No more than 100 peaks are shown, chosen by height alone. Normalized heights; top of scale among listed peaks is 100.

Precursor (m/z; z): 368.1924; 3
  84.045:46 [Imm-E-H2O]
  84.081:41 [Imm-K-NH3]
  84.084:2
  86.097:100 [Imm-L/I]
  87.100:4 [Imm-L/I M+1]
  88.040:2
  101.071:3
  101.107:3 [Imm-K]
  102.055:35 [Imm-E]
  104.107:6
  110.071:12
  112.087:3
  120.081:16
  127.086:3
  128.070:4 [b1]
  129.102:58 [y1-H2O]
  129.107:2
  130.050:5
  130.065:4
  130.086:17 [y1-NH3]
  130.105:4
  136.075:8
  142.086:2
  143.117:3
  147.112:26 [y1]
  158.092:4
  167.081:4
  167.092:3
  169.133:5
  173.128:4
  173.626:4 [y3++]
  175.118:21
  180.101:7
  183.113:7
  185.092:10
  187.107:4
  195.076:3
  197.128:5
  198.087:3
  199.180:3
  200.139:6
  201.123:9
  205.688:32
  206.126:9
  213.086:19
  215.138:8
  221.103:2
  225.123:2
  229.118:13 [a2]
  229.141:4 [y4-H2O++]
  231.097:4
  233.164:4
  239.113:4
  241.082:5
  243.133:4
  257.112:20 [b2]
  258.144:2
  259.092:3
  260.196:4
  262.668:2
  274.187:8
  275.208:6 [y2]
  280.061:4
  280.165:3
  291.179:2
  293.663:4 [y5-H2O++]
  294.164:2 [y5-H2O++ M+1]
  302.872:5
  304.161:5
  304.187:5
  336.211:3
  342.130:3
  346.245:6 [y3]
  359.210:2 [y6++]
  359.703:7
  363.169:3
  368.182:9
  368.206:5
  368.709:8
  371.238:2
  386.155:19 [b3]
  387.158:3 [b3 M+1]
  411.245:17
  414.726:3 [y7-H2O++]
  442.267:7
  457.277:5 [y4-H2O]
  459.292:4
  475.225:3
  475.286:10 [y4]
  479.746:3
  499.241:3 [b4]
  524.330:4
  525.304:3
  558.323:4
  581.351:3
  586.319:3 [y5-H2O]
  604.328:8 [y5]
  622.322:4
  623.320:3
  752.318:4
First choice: [Delta:H(2)C(2)]-TEELEEAKK
Certainty: 0.80

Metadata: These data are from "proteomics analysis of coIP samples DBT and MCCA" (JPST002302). The sample material stems from Mus musculus. The sample: treatment: anti-MCCA antibody pull-down. The digest was prepared with trypsin. For these measurements the instrument was Q Exactive and fragmentation was done by HCD.